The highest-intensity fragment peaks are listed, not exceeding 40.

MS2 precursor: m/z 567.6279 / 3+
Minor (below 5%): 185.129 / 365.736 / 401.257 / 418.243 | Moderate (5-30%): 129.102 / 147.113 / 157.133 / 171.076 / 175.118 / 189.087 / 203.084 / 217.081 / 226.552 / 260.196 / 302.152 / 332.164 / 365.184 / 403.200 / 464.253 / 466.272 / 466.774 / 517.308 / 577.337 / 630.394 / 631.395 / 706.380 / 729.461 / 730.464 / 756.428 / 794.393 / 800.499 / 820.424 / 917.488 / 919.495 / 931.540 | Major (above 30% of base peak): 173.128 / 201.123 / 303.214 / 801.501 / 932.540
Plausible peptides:
* IAEENNIKVDAEDIK, high
PTMs: none
Calculated mass: 1699.8628 Da
Error: -0.6 ppm
Bond coverage: 5 of 14
Protein: Trigger factor (Ferpe_1386, H9UD67)
Protein's organism: Fervidobacterium pennivorans
Measured neutral mass: 1699.862 Da
Fragment ions: y1 = 147.11, y2 = 260.20, y8 = 917.49, y14^2+ = 794.39, b2 = 185.13, y1-18 = 129.10, a2 = 157.13
Probable second peptide in the scan: TDVNELVM(ox)AK, 2+, precursor 568.29. Ions: b2 = 217.08, y3 = 365.18, y4 = 464.25, y5 = 577.34, y6 = 706.38, y7 = 820.42

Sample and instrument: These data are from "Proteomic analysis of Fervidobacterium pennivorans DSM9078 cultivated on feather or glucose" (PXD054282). organism=Fervidobacterium pennivorans DSM 9078. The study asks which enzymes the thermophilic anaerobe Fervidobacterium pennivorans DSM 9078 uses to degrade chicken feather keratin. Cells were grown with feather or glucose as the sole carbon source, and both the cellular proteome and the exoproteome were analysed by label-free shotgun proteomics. The sample: strain: DSM 9078; genome: CP003260. Enzymatic digestion was performed using trypsin. Acquisition was done on Orbitrap Exploris 480.